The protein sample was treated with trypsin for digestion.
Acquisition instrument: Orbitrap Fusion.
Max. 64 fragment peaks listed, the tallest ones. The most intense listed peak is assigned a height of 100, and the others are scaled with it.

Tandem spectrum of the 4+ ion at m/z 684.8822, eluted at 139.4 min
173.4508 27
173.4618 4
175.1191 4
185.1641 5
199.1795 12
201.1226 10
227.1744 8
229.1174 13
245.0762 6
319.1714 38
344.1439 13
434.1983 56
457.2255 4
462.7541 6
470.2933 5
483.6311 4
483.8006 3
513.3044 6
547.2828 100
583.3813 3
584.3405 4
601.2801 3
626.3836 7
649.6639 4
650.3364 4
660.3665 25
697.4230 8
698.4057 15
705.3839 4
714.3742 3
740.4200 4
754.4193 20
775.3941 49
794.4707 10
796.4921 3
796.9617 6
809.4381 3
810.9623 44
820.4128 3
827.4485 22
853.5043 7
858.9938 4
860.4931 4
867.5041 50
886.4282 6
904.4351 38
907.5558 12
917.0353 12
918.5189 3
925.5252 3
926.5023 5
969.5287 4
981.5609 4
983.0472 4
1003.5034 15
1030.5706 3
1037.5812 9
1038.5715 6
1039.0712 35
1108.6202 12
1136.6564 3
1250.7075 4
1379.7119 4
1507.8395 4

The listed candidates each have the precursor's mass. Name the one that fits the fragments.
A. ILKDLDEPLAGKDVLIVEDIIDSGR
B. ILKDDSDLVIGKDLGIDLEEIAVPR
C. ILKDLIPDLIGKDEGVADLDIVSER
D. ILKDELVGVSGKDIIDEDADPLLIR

Choice A, ILKDLDEPLAGKDVLIVEDIIDSGR.

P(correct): 99%
What each peak is:
  175.1191 y1
  199.1795 a2
  201.1226 internal DL-CO
  227.1744 b2
  229.1174 internal DL
  245.0762 internal DE
  319.1714 y3
  344.1439 internal DLD
  434.1983 y4
  457.2255 internal IVED
  462.7541 b8++
  470.2933 b4
  547.2828 y5
  583.3813 b5
  660.3665 y6
  698.4057 b6
  754.4193 b14++
  775.3941 y7
  809.4381 b7-H2O
  810.9623 b15++
  827.4485 b7
  858.9938 b16-NH3++
  867.5041 b16++
  886.4282 y8-H2O
  904.4351 y8
  917.0353 b17++
  981.5609 b18++
  1003.5034 y9
  1037.5812 b9
  1039.0712 b19++
  1108.6202 b10
  1507.8395 b14